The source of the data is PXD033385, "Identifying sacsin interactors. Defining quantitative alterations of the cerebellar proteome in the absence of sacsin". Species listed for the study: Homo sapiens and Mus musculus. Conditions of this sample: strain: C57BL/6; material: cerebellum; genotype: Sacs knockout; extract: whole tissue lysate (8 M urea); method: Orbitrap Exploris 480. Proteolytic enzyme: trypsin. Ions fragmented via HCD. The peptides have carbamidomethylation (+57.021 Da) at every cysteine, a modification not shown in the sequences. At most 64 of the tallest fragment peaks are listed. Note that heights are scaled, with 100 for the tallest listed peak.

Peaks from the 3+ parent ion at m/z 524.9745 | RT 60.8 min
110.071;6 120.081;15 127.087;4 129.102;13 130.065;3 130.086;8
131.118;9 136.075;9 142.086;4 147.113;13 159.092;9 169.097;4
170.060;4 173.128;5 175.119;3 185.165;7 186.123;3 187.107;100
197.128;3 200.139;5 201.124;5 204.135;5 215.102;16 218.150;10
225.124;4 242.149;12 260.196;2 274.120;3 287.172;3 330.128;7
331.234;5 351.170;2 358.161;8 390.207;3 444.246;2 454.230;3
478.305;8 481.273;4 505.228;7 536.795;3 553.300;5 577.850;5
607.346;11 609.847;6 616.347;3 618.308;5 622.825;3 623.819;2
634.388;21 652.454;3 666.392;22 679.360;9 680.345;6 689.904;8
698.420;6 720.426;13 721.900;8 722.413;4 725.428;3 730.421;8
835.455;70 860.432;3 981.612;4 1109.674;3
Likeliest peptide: IQLLGRLVSLEM(ox)GK
Conf.: very strong
Modifications: oxidation on M12
Matched intensity: 43%
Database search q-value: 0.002
Source protein: Alpha-aminoadipic semialdehyde dehydrogenase (Aldh7a1, Q9DBF1)
Residues: 125-138
Protein's organism: Mus musculus
Stretches of unproven order: G5-L7, V8-E11
Peak identities: 147.113: y1 | 204.135: y2 | 351.170: y3 | 390.207: y7^2 | 553.300: y10^2 | 609.847: y11^2 | 666.392: y12^2 | 730.421: y13^2 | 242.149: b2 | 129.102: y1-18 | 130.086: y1-17 | 186.123: y2-18 | 187.107: y2-17 | 287.172: y3-64 | 577.850: y11-64^2 | 634.388: y12-64^2 | 698.420: y13-64^2 | 721.900: y13-17^2 | 225.124: b2-17
Likely interfering peptide: DVDLEFLAK, charge 2, m/z 525.28; its peaks: 215.102: b2 | 218.150: y2 | 330.128: b3 | 331.234: y3 | 478.305: y4 | 607.346: y5 | 720.426: y6 | 835.455: y7